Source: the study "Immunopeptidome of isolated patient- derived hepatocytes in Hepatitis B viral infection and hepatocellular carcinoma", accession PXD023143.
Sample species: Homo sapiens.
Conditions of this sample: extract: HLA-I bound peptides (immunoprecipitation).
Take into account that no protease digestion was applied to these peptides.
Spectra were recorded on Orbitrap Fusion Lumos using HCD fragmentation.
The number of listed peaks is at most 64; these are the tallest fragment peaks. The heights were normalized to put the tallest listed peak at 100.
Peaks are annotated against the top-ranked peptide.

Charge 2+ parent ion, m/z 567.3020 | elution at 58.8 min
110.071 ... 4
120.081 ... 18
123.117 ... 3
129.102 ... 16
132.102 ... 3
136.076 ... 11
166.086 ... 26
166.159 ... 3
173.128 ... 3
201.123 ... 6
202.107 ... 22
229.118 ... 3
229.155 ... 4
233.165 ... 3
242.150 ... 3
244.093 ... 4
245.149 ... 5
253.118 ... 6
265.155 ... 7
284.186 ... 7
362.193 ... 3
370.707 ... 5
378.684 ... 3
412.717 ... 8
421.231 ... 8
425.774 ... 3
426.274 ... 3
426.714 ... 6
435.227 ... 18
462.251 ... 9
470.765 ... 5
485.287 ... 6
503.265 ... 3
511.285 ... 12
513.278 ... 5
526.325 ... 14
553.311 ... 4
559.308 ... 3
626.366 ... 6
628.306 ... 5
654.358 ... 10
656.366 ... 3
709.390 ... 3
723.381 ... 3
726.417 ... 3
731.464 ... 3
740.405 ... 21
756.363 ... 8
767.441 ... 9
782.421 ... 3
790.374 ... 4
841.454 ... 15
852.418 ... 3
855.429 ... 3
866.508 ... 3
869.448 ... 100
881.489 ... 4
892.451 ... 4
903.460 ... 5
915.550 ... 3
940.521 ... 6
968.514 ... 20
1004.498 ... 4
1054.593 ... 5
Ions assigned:
- y1, 166.086
- y2, 265.155
- y7, 892.451
- b2, 242.150
- b4, 513.278
- b5, 626.366
- b6, 740.405
- b6++, 370.707
- b7, 869.448
- b7++, 435.227
- b8, 968.514
- b6-NH3, 723.381
- b6-NH3++, 362.193
- b7-NH3, 852.418
- b7-NH3++, 426.714
- a7, 841.454
- a8, 940.521
- int DL-CO, 201.123
- int DL, 229.118
- int NE, 244.093
- imm. F, 120.081
Top candidate: LQRDLNEVF (almost certain)
Mods: none | Formula: C50H80N14O16 | Error: +1.6 ppm | Bonds covered: 6 of 8 | Neutral mass: 1132.589 Da